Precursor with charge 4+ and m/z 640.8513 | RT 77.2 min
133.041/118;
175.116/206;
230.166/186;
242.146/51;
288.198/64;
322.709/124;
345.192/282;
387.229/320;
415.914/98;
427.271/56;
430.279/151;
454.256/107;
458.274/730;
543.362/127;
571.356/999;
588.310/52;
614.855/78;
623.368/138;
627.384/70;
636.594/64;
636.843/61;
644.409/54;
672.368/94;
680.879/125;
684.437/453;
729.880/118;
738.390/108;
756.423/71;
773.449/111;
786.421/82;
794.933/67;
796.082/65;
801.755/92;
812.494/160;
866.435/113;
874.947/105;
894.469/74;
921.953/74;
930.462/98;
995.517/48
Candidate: [TMT6plex]-DLILQC[Carbamidomethyl]LDDK[TMT6plex]DESIRLR (firm)
Modified residues: a TMT 6/10/11-plex tag on the N-terminus, carbamidomethylation on C6 and a TMT 6/10/11-plex tag on K10
Chemical formula: C104[13C]8H192N28[15N]2O35S
Precursor error: -13.1 ppm
Share of listed intensity explained: 96%
Bond coverage: 13 of 16
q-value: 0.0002
Source protein: AP-3 complex subunit delta-1 (Ap3d1, O54774)
Organism: Mus musculus
Neutral mass: 2559.376 Da
Stretches of unproven order: K10-D11, S13-R15
Assignments: b3 at 571.356 | b2 at 458.274 | b4 at 684.437 | y6²⁺ at 387.229 | b1 at 345.192 | y1 at 175.116 | tag ion at 230.166 | b5 at 812.494 | a2 at 430.279 | y8²⁺ at 623.368 | a3 at 543.362 | y9²⁺ at 680.879 | y5²⁺ at 322.709 | imm. C(cam) at 133.041 | y10-NH3²⁺ at 729.880 | y12-NH3²⁺ at 866.435 | y6 at 773.449 | y10²⁺ at 738.390 | y9³⁺ at 454.256 | y12²⁺ at 874.947 | y8³⁺ at 415.914 | y13-NH3²⁺ at 930.462 | y9-NH3²⁺ at 672.368 | y11-NH3²⁺ at 786.421 | y8-NH3²⁺ at 614.855 | b11²⁺ at 894.469 | y6-NH3 at 756.423 | y5-NH3 at 627.384 | y11²⁺ at 794.933 | precursor-NH3⁴⁺ at 636.594 | y2 at 288.198 | precursor-NH3⁴⁺ iso1 at 636.843 | y3-NH3 at 427.271 | y5 at 644.409 | internal DDK[TMT6plex] at 588.310 | internal LQ at 242.146 | y14²⁺ at 995.517

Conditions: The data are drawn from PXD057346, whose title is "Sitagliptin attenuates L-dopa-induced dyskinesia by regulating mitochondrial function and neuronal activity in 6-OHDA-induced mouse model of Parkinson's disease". This sample is of Mus musculus origin. Conditions of this sample: run type: fraction series; material: striatum; mixed conditions: vehicle + L-dopa and sitagliptin + L-dopa; fraction: fraction 03. Peptides were produced with trypsin as the protease. Instrument: Orbitrap Exploris 240 (fragmentation by HCD).